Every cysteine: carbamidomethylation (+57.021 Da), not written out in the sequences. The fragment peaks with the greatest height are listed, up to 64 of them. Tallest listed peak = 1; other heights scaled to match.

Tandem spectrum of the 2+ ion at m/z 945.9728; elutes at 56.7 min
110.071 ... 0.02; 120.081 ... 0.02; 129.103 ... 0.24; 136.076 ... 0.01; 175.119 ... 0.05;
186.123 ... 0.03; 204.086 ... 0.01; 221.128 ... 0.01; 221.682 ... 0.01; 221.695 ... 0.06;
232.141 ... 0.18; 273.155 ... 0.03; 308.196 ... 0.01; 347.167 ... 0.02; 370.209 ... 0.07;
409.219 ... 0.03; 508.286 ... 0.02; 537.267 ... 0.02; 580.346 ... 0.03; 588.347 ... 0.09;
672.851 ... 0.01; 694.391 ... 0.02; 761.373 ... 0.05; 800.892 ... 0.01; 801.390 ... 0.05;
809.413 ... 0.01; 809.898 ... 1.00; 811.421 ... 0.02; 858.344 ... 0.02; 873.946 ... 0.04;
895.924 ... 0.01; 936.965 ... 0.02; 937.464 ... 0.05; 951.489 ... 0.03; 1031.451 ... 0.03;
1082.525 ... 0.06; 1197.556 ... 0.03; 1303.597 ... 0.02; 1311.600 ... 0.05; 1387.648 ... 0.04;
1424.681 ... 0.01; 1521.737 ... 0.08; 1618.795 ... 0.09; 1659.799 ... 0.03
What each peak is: 175.119: y1, 232.141: y2, 347.167: y3, 588.347: y5, 951.489: y8, 1082.525: y9, 1197.556: y10, 1311.600: y11, 1424.681: y12, 1521.737: y13, 761.373: y13^2, 1618.795: y14, 809.898: y14^2, 873.946: y15^2, 273.155: b3, 370.209: b4, 580.346: b6, 694.391: b7, 809.413: b8, 1303.597: b12, 1659.799: b15, 800.892: y14-H2O^2, 801.390: y14-NH3^2, 936.965: precursor-H2O^2, 937.464: precursor-NH3^2, 186.123: GK internal, 308.196: PPI internal, 537.267: PPIND internal, 120.081: immonium F
Top hit: SGKPPINDMFTDLKDGR - 0.99
Intensity explained: 80%
From protein: Utrophin (UTRN, P46939)
Organism: Homo sapiens
Precursor neutral mass: 1889.931 Da

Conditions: Taxon: Homo sapiens. Sample details: material: kidney tissue; method: LC-MS/MS, Q Exactive HF. Protease used: trypsin. The peptide ions were fragmented by HCD.